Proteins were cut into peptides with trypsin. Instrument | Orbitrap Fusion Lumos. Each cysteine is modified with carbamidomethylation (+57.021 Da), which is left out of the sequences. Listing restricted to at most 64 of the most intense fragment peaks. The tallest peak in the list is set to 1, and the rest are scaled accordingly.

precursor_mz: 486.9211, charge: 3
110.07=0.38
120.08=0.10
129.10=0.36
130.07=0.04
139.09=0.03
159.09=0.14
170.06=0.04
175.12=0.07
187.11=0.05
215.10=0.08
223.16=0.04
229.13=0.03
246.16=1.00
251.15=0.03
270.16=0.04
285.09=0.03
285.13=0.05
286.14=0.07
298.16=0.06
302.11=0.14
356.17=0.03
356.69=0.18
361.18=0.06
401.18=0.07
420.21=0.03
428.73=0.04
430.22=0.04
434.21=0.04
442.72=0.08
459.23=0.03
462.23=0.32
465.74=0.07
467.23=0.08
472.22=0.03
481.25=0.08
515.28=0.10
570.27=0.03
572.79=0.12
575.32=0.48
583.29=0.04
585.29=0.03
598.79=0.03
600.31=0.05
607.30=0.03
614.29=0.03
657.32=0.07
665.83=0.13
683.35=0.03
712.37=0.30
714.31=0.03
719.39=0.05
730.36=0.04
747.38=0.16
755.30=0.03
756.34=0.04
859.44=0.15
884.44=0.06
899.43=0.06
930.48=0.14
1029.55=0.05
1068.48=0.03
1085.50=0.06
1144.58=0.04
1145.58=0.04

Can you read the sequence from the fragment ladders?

Precursor: m/z 486.9211; charge: 3+; neutral mass: 1457.741 Da.

Reading from the C-terminal end, the y series starts at water plus a proton (19.018):
y1 175.12: +156.10 = R
y2 246.16: +71.04 = A
y3 361.18: +115.02 = D
y4 462.23: +101.05 = T
y5 575.32: +113.09 = L/I
y6 712.37: +137.05 = H
y7 859.44: +147.07 = F
y8 930.48: +71.04 = A
y9 1029.55: +99.07 = V
y10 1144.58: +115.03 = D
Last y -> MH+ (whole peptide): 314.17 = a gap that fits K + W (order open)

b ladder (N-terminus first), start = proton (1.007):
b 600.31: +599.30 = a gap of unknown composition
b 747.38: +147.07 = F
b 884.44: +137.06 = H

Together the steps give (314.17 Da)DVAFHLTDAR, with each open stretch written as its mass. I and L are not distinguished.

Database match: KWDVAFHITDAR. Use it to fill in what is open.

314.17: KW, 314.174 by calculation
The peptide's calculated mass is 1457.742 Da.

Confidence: firm
Fragment matches: y1 (175.12) | y2 (246.16) | y3 (361.18) | y4 (462.23) | y5 (575.32) | y6 (712.37) | y6²⁺ (356.69) | y7 (859.44) | y7²⁺ (430.22) | y8 (930.48) | y8²⁺ (465.74) | y9 (1029.55) | y9²⁺ (515.28) | y10 (1144.58) | y10²⁺ (572.79) | y11²⁺ (665.83) | b5 (600.31) | b6 (747.38) | b7 (884.44) | b7²⁺ (442.72) | b10²⁺ (607.30) | y2-NH3 (229.13) | y11-NH3²⁺ (657.32) | b2-NH3 (298.16) | b5-NH3 (583.29) | b6-NH3 (730.36) | b7-NH3²⁺ (434.21) | b10-NH3²⁺ (598.79) | a6 (719.39) | parent-NH3³⁺ (481.25) | internal-DV-CO (187.11) | internal-DV (215.10) | internal-HI-CO (223.16) | internal-HI (251.15) | internal-FH (285.13) | internal-DVA (286.14) | internal-WD (302.11) | internal-AFH (356.17) | internal-WDV (401.18) | internal-HITD (467.23) | internal-WDVA (472.22) | Imm-H (110.07) | Imm-F (120.08) | Imm-W (159.09) | y10+i (1145.58)